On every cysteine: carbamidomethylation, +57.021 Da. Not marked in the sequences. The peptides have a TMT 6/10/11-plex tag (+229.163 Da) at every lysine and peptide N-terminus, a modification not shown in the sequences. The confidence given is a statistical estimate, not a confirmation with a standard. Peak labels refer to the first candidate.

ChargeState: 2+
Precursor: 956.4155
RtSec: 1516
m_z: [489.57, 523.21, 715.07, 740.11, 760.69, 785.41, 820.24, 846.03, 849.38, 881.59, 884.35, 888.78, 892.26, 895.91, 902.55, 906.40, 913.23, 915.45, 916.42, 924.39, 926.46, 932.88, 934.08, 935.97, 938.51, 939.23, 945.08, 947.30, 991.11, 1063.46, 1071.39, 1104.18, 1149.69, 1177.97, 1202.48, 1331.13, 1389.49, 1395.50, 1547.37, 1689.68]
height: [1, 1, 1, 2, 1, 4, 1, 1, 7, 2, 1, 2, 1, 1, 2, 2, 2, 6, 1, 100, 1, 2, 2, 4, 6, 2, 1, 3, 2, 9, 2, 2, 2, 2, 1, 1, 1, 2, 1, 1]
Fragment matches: 523.21: y4; 849.38: y6; 1395.50: y11; 1063.46: b8
Potential peptides:
* ASESSEQDYYSNM(ox)R | probable, 90%
Molecular formula: C75[13C]4H119N20[15N]O32S; Share of listed intensity explained: 10%; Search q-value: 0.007; Protein match: RNA-binding protein 45 (RBM45, Q8IUH3); Organism: Homo sapiens; Observed mass: 1910.816 Da; Order taken from the database: A1-E3, S4-D8, S11-R14

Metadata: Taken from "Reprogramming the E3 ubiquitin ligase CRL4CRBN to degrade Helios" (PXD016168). Derived from Homo sapiens. Recorded for this sample: run type: fraction series; strain: Jurkat; material: cells; health: T-cell acute lymphoblastic leukemia cell line; time: 4 hours; tmt channels: vehicle (DMSO) x3, ALV1 1 µM, ALV2 1 µM; fraction: 2. Protease used: trypsin. Acquisition: CID on Orbitrap Fusion Lumos. Low-resolution MS/MS; allow 0.5 m/z on fragment masses.